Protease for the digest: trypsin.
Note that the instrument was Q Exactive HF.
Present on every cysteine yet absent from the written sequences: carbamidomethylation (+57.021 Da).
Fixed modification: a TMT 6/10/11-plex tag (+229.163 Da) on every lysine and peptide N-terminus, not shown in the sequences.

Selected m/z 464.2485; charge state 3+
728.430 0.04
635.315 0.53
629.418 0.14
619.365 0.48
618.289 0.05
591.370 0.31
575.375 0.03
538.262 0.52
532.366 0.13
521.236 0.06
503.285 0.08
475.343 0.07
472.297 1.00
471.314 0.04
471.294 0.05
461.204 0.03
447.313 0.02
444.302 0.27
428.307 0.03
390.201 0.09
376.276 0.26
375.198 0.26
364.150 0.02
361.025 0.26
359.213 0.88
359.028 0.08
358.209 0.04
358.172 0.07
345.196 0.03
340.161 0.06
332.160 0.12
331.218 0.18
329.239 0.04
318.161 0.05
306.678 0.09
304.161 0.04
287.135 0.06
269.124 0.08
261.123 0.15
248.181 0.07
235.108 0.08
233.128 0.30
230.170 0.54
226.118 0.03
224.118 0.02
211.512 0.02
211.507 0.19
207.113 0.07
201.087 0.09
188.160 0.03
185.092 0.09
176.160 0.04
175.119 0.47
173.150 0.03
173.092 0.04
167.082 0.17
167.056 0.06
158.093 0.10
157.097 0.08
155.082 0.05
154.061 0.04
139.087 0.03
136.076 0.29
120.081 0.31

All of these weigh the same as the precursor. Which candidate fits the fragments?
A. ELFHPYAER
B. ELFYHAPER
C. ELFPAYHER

The peptide is ELFHPYAER (A).

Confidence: very high, 99%
Identified fragments: 120.081 (immonium F), 136.076 (immonium Y), 158.093 (y1-NH3), 173.092 (int. AE-CO), 175.119 (y1), 201.087 (int. AE), 207.113 (int. YA-CO), 230.170 (cleaved tag), 235.108 (int. YA), 261.123 (y4-NH3++), 287.135 (y2-NH3), 304.161 (y2), 318.161 (y5++), 331.218 (a1), 332.160 (int. PYA), 358.172 (y3-NH3), 359.213 (b1), 364.150 (int. YAE), 375.198 (y3), 444.302 (a2), 461.204 (int. PYAE), 472.297 (b2), 521.236 (y4-NH3), 538.262 (y4), 591.370 (a3), 618.289 (y5-NH3), 619.365 (b3), 635.315 (y5)